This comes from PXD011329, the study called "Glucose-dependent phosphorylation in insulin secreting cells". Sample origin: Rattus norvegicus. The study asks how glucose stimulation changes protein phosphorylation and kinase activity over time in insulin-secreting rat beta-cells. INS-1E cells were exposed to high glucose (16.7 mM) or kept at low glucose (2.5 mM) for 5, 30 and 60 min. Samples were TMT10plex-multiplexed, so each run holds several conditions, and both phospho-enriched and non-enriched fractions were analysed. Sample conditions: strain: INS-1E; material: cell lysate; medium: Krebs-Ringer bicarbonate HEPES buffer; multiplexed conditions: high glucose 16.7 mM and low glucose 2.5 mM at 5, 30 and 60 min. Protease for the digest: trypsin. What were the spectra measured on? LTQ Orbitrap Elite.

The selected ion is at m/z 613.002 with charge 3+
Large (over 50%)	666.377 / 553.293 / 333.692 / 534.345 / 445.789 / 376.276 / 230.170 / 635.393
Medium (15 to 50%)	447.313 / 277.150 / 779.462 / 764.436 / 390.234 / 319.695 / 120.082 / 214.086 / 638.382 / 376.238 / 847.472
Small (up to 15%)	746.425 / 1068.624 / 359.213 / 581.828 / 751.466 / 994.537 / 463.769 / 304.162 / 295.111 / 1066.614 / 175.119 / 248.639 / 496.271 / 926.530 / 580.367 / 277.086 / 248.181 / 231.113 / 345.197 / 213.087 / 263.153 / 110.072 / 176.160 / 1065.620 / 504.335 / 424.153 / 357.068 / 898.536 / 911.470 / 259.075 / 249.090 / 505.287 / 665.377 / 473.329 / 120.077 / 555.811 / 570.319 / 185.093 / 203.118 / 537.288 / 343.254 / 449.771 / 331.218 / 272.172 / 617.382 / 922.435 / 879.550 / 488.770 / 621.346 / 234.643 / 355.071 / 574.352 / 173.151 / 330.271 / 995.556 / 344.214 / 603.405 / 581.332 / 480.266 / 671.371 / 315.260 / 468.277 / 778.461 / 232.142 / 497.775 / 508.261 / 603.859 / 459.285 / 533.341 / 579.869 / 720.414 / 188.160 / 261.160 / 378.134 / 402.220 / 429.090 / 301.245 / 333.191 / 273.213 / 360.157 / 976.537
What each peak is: 376.276 y1 +K[+229.1629], 447.313 y2 +A, 534.345 y3 +S, 635.393 y4 +T, 764.436 y5 +E, 911.470 y6 +M[+15.9949], 671.371 y10 2+, 359.213 b1 +[+229.1629]-E, 496.271 b2 +H, 248.639 b2 2+, 553.293 b3 +G, 277.150 b3 2+, 666.377 b4 +L, 333.692 b4 2+, 779.462 b5 +I, 390.234 b5 2+, 926.530 b6 +F, 463.769 b6 2+, 537.288 b7 2+ +M[+15.9949], 617.382 y4-H2O, 746.425 y5-H2O, 847.472 y6-CH4SO, 994.537 y7-CH4SO, 331.218 a1, 468.277 a2, 638.382 a4, 751.466 a5, 898.536 a6, 249.090 M[+15.9949]E-CO internal, 259.075 M[+15.9949]E-H2O internal, 261.160 IF internal, 277.086 M[+15.9949]E internal, 295.111 FM[+15.9949] internal, 378.134 M[+15.9949]ET internal, 424.153 FM[+15.9949]E internal, 110.072 Imm-H, 120.082 Imm-F, 230.170 cleaved tag
ID: [+229.1629]-EHGLIFM[+15.9949]ETSAK[+229.1629] - near certain, 99%
PTMs: a TMT 6/10/11-plex tag on the N-terminus, oxidation on M7 and a TMT 6/10/11-plex tag on K12 | Theoretical neutral mass: 1835.9857 Da | Matched intensity: 68% | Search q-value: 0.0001 | Measured neutral mass: 1835.984 Da | Residues whose order the peaks leave open: none